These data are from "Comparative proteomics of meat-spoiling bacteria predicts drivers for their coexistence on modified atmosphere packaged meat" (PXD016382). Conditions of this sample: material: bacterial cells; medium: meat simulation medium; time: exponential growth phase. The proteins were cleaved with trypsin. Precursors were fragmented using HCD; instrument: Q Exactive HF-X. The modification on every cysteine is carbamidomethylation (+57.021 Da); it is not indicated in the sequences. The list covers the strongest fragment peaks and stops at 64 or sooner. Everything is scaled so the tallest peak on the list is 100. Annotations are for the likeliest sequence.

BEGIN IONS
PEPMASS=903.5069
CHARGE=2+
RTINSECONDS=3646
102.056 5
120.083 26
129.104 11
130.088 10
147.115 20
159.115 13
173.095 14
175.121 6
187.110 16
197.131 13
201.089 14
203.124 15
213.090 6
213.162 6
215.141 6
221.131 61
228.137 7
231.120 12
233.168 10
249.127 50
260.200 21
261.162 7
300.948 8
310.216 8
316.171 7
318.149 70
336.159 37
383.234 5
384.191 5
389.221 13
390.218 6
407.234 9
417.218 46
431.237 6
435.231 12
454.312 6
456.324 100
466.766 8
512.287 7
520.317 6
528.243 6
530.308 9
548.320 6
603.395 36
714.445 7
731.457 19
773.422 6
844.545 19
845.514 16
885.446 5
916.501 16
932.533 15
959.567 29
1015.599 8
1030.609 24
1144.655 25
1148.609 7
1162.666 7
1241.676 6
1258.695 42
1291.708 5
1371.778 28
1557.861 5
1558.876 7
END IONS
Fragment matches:
mz,ion
147.12,y1
260.20,y2
456.32,y4
603.40,y5
731.46,y6
844.55,y7
959.57,y8
1030.61,y9
1144.66,y10
1258.70,y11
1371.78,y12
249.13,b2
336.16,b3
435.23,b4
548.32,b5
129.10,y1-H2O
130.09,y1-NH3
1241.68,y11-NH3
318.15,b3-H2O
417.22,b4-H2O
530.31,b5-H2O
221.13,a2
407.23,a4
520.32,a5
159.12,internal SV-CO
187.11,internal SV
197.13,internal PV
213.16,internal VL
228.14,internal LN
310.22,internal PVI
389.22,internal IQF
120.08,Imm-F
Candidate: TFSVLNNADIQFPVIK [secure]
Molecular formula: C84H132N20O24
Monoisotopic mass: 1804.9723 Da
Share of listed intensity explained: 75%
Backbone bonds with an ion: 13 of 15
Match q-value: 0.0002
Protein: Oligopeptidase F (pepF, A0AAW9K0X3)
Organism: Carnobacterium maltaromaticum
Neutral mass: 1804.999 Da
Residues whose order the peaks leave open: T1-F2, P13-V14